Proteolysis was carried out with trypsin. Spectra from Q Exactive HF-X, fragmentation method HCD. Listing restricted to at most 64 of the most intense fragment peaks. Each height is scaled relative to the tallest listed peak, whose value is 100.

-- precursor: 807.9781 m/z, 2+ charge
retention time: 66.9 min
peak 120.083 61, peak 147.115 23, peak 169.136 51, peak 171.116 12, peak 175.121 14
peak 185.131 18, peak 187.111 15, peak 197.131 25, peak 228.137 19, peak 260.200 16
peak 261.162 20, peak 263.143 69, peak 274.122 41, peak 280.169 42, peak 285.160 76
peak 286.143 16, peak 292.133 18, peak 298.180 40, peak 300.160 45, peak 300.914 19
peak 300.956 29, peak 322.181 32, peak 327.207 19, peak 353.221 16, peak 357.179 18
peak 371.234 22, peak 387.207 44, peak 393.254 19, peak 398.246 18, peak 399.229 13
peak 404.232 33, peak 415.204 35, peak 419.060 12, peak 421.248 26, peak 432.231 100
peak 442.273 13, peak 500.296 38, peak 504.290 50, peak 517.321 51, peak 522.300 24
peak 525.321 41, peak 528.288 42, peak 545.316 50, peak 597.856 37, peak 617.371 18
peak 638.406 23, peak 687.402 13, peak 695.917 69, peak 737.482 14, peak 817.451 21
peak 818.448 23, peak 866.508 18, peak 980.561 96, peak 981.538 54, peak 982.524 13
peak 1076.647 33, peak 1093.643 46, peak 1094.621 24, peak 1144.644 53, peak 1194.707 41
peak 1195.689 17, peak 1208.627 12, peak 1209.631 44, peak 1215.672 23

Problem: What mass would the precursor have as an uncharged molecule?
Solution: 1613.942 Da. Working: subtract the proton mass 1.00728 from the m/z, then multiply by 2.

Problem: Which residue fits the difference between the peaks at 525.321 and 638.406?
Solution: Spacing 113.085 -> leucine or isoleucine (L/I), residue mass 113.084.

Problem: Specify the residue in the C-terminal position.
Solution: Lysine [K].

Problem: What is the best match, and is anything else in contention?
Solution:
- (pyro)-QLPVTINEVLHQLK - 99%

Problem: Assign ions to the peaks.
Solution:
- y1, 147.115
- a2, 197.131
- y2, 260.200
- PVT-H2O internal, 280.169
- PVT internal, 298.180
- b3, 322.181
- INE internal, 357.179
- y3-NH3, 371.234
- a4, 393.254
- b4, 421.248
- b5-H2O, 504.290
- b5, 522.300
- y4, 525.321
- y10^2+, 597.856
- b6-H2O, 617.371
- y5, 638.406
- y12-NH3^2+, 687.402
- y12^2+, 695.917
- y6, 737.482
- y7, 866.508
- y8, 980.561
- y9, 1093.643
- y10, 1194.707

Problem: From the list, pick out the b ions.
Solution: b3, b4 and b5.

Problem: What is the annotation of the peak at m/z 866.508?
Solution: The peak at m/z 866.508 comes from y7, that is, the last 7 residues (EVLHQLK), charge 1+.

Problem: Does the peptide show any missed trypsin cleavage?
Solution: None present.

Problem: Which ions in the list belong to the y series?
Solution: y1, y2, y4, y5, y6, y7, y8, y9, y10 and y12.